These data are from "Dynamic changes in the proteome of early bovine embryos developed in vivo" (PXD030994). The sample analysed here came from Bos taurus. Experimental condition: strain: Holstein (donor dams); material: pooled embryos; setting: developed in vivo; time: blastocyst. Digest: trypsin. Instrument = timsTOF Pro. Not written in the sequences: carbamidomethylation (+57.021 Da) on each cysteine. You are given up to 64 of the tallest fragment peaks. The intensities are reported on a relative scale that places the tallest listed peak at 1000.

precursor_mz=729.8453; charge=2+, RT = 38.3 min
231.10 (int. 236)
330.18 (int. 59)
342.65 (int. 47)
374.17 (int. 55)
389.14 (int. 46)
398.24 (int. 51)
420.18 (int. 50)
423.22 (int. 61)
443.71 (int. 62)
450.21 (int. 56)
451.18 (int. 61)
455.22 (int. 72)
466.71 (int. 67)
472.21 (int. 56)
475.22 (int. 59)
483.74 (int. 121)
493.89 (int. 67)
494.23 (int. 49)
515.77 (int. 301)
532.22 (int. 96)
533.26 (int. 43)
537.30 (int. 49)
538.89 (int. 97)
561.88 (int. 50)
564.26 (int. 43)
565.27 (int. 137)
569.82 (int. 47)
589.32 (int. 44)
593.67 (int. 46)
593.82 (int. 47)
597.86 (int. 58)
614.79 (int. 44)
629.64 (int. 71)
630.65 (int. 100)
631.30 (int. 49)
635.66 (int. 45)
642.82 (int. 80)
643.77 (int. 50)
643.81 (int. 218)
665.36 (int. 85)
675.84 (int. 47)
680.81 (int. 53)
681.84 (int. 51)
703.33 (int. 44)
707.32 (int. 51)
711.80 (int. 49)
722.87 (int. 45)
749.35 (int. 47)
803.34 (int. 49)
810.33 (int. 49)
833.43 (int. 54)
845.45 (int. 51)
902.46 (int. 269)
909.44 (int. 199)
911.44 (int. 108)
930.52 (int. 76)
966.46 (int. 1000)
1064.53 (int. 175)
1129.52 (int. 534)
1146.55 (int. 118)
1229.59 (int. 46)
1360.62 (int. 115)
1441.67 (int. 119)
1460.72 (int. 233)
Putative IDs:
1. TEVYGPM(+15.99)QNYLK, probability 99%
Precursor error: -6.9 ppm
Bonds covered: 6 of 11
Labelled peaks:
b2: 231.10
y7-CH4SO++: 423.22
y7++: 455.22
b4-H2O: 475.22
y8++: 483.74
y9-CH4SO++: 533.26
y4: 537.30
y9++: 565.27
y10++: 614.79
y5: 665.36
y8-CH4SO: 902.46
y7: 909.44
y8: 966.46
y9: 1129.52